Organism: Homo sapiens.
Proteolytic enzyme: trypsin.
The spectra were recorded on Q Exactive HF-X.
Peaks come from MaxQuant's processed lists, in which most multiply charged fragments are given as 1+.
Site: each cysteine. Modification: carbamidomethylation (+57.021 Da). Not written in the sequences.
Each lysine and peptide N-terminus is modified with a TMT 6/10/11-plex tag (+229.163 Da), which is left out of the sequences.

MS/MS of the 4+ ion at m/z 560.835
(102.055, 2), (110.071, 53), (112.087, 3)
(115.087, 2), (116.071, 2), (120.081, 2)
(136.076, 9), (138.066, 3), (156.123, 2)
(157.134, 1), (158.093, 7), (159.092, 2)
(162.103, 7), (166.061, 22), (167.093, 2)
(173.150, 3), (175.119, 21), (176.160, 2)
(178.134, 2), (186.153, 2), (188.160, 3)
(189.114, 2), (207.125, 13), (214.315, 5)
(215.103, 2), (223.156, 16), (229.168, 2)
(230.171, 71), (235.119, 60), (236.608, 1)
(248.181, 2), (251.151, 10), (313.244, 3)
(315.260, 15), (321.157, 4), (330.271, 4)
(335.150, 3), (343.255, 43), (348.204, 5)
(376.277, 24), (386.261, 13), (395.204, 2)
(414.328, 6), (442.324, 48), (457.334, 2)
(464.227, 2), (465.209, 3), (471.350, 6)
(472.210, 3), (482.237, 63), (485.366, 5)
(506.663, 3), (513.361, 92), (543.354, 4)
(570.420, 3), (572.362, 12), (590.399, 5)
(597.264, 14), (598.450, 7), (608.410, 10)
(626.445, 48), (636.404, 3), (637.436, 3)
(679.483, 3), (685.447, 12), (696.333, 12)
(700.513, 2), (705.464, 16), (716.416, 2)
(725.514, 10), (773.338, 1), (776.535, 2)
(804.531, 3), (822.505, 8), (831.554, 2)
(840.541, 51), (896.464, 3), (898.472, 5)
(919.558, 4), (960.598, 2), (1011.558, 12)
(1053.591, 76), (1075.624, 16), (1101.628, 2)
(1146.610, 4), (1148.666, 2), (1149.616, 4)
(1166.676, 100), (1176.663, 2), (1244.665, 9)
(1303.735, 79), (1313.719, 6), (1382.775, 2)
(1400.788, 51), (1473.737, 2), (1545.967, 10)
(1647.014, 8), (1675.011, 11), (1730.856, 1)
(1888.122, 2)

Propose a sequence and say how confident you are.
#1 LVAIVDPHIKVDSGYR | almost certain, 99%

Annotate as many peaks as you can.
{"175.119": "y1", "395.204": "y3", "482.237": "y4", "597.264": "y5", "696.333": "y6", "1053.591": "y7", "1166.676": "y8", "1303.735": "y9", "1400.788": "y10", "343.255": "b1", "442.324": "b2", "513.361": "b3", "626.445": "b4", "725.514": "b5", "840.541": "b6", "158.093": "y1-NH3", "321.157": "y2-NH3", "464.227": "y4-H2O", "465.209": "y4-NH3", "1148.666": "y8-H2O", "1382.775": "y10-H2O", "315.260": "a1", "414.328": "a2", "485.366": "a3", "598.450": "a4", "207.125": "PH-CO internal", "215.103": "VD internal", "223.156": "HI-CO internal", "235.119": "PH internal", "251.151": "HI internal", "348.204": "PHI internal", "457.334": "KV internal", "471.350": "IK internal", "570.420": "IKV internal", "572.362": "KVD internal", "608.410": "HIK internal", "685.447": "IKVD internal", "705.464": "PHIK internal", "804.531": "PHIKV internal", "919.558": "PHIKVD internal", "110.071": "immonium H", "112.087": "immonium R-NH3", "136.076": "immonium Y", "230.171": "tag ion"}

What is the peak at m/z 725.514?
Assignment for m/z 725.514: b5, i.e. the first 5 residues (LVAIV), charge 1+.

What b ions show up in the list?
b1, b2, b3, b4, b5 and b6.

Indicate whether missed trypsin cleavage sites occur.
1 missed, following K10.